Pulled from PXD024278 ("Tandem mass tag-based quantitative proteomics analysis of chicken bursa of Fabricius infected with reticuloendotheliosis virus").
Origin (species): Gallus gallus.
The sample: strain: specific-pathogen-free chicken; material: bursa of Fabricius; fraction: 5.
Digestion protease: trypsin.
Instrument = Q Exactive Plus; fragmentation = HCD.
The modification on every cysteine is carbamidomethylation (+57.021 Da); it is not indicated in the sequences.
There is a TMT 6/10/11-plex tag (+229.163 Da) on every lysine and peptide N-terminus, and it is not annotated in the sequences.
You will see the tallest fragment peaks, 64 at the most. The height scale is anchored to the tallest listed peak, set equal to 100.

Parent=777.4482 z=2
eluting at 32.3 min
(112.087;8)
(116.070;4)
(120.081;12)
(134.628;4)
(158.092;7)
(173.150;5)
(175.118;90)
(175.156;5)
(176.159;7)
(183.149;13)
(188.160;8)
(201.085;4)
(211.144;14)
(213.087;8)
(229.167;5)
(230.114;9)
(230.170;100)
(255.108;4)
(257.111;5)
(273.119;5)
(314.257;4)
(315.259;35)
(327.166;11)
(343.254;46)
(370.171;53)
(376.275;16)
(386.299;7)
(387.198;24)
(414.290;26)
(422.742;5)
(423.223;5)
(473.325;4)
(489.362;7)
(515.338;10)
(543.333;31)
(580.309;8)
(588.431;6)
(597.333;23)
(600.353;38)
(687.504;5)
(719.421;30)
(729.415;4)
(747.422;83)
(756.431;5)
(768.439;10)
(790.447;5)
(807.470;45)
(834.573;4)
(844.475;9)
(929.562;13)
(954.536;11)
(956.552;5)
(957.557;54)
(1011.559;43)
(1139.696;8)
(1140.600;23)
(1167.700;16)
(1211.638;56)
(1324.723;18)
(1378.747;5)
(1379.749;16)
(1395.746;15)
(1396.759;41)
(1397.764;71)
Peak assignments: 175.118 y1; 387.198 y3; 597.333 y5; 807.470 y7; 954.536 y8; 1011.559 y9; 1140.600 y10; 1211.638 y11; 343.254 b1; 414.290 b2; 543.333 b3; 600.353 b4; 747.422 b5; 844.475 b6; 957.557 b7; 1167.700 b9; 158.092 y1-17; 273.119 y2-17; 370.171 y3-17; 580.309 y5-17; 790.447 y7-17; 729.415 b5-18; 315.259 a1; 386.299 a2; 515.338 a3; 929.562 a7; 1139.696 a9; 768.439 precursor-18^2+; 183.149 int PL-28; 201.085 int AE; 211.144 int PL; 213.087 int PD; 423.223 int PLPD; 112.087 imm R-17; 120.081 imm F; 230.170 cleaved tag
Match: LAEGFPLPLPDR
ID confidence: 0.99
Mass error: +0.1 ppm
Explained intensity: 75%
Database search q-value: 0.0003
Source protein: Bactericidal permeability-increasing protein (CDK5RAP1, A0A8V0YR14)
Protein positions: 489-500
Stretches of unproven order: P8-L9, P10-D11